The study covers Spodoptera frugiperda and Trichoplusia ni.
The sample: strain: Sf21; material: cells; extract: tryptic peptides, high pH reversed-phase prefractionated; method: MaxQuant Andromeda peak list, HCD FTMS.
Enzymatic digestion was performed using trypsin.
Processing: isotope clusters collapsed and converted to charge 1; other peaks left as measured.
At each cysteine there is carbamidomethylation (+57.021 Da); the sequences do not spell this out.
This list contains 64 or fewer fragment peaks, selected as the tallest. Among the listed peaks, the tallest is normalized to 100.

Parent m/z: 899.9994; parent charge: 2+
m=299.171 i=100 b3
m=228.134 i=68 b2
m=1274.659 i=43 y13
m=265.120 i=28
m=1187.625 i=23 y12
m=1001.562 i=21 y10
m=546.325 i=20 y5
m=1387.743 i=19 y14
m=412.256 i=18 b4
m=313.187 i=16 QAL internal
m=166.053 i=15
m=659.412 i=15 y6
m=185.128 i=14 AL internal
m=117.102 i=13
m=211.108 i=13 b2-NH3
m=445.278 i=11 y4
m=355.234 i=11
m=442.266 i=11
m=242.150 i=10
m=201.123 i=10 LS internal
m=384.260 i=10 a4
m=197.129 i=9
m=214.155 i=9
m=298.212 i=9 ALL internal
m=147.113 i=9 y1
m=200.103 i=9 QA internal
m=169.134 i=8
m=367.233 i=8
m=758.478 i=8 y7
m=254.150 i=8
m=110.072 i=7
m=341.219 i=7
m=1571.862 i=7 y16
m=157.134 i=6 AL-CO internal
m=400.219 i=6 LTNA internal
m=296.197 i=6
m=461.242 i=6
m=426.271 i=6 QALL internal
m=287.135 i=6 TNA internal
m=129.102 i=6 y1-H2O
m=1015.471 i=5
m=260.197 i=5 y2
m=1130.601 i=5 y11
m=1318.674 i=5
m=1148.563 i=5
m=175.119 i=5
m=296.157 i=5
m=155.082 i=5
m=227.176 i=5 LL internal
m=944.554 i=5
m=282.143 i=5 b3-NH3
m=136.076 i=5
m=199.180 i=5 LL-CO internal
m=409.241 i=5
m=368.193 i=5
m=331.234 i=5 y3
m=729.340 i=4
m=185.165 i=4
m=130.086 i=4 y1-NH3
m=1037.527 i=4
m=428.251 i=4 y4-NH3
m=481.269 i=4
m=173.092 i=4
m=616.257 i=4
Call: VQALLSGEGGEVLTNAIK, probability 0.99
Chemical formula: C78H135N21O27; Theoretical neutral mass: 1797.9836 Da; Explained intensity: 69%; Bond coverage: 14 of 17; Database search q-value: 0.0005; Precursor neutral mass: 1797.984 Da; Residues the ladder does not order: V1-Q2, G9-E11